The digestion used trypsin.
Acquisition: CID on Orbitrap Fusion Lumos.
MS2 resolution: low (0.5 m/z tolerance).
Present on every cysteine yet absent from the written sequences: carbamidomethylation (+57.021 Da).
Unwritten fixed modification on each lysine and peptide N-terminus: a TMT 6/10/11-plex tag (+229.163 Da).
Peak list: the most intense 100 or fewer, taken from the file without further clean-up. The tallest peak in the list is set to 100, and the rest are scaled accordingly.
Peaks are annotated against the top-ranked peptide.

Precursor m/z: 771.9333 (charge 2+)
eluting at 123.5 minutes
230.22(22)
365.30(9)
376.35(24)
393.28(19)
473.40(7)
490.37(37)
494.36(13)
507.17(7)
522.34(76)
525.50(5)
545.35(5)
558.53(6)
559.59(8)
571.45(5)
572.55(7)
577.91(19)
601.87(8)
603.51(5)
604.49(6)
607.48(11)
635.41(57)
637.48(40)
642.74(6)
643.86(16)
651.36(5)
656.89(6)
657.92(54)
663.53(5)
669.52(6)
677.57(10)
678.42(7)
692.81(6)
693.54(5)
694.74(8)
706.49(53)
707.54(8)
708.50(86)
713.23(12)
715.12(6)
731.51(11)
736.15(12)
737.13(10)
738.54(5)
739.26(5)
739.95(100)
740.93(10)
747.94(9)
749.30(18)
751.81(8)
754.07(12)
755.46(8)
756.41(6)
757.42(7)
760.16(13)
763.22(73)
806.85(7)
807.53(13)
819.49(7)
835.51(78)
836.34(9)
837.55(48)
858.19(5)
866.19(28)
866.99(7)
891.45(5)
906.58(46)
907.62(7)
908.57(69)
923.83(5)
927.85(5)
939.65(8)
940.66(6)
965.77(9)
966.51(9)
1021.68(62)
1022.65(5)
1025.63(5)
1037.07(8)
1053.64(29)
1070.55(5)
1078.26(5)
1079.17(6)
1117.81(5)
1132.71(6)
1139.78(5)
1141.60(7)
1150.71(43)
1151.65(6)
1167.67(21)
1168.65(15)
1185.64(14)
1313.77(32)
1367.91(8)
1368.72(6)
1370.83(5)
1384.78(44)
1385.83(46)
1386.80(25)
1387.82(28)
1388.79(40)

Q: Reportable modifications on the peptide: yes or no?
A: The answer is no.

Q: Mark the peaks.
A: 376.35: y1 +K; 490.37: y2 +N; 637.48: y3 +F; 708.50: y4 +A; 837.55: y5 +E; 908.57: y6 +A; 1021.68: y7 +L; 1150.71: y8 +E; 393.28: b1 +Y; 522.34: b2 +E; 635.41: b3 +L; 706.49: b4 +A; 835.51: b5 +E; 906.58: b6 +A; 1053.64: b7 +F; 1167.67: b8 +N; 473.40: y2-NH3; 819.49: y5-H2O; 891.45: y6-NH3; 1132.71: y8-H2O; 365.30: a1; 494.36: a2; 607.48: a3; 807.53: a5; 1025.63: a7; 763.22: precursor-H2O²⁺; 707.54: b4 13C; 836.34: b5 13C; 907.62: b6 13C; 1022.65: y7 13C; 1151.65: y8 13C; 1168.65: b8 13C

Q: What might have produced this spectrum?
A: YELAEAFNK [99%]

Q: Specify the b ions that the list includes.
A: b1, b2, b3, b4, b5, b6, b7 and b8.

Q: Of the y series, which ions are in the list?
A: y1, y2, y3, y4, y5, y6, y7 and y8.

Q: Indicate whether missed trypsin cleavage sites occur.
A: No site was missed.

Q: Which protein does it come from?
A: E3 ubiquitin-protein ligase UBR1 (UBR1, Q8IWV7), residues 715 to 723.